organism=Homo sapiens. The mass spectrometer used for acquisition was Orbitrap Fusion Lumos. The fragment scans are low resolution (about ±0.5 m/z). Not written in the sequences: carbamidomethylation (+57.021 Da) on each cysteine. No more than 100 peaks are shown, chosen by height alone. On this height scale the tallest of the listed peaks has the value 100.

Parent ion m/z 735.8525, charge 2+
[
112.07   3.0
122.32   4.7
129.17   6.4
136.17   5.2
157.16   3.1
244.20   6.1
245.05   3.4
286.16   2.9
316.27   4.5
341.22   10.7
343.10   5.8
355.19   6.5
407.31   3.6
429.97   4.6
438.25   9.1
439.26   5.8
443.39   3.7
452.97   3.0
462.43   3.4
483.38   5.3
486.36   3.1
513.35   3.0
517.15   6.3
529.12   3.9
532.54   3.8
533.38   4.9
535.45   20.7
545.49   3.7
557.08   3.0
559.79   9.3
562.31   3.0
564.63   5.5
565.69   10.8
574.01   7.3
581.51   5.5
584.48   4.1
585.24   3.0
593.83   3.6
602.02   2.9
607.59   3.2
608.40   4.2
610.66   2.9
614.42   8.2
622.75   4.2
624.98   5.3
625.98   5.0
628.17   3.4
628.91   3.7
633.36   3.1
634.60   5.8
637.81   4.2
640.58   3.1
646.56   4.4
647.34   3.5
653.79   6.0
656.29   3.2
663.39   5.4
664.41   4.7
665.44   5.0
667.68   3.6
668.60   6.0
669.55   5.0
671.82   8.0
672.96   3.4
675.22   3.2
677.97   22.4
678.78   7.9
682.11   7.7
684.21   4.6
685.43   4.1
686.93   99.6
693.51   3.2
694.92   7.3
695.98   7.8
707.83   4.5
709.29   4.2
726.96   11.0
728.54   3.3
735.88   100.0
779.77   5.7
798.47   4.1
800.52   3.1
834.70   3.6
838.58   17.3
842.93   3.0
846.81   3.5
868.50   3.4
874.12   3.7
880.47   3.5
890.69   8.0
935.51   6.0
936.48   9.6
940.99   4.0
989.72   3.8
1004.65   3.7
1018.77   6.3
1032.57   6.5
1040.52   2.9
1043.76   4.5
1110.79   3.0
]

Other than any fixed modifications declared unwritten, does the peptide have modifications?
Yes. What should be reported: phosphorylation on S3.

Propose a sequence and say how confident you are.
{"RES[+79.9663]KPEEPPPPK": "99%"}

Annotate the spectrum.
y2+ (244.20) | b2+ (286.16) | y3+ (341.22) | b3-H3PO4+ (355.19) | y4+ (438.25) | b4-H3PO4+ (483.38) | y5+ (535.45) | b10-H3PO4++ or b9++ (565.69) | p-H3PO4++ (686.93) | p-H2O++ (726.96) | b7-H3PO4+ (838.58) | y8+ (890.69) | b8-H3PO4+ (935.51) | b7+ (936.48) | b9-H3PO4+ (1032.57)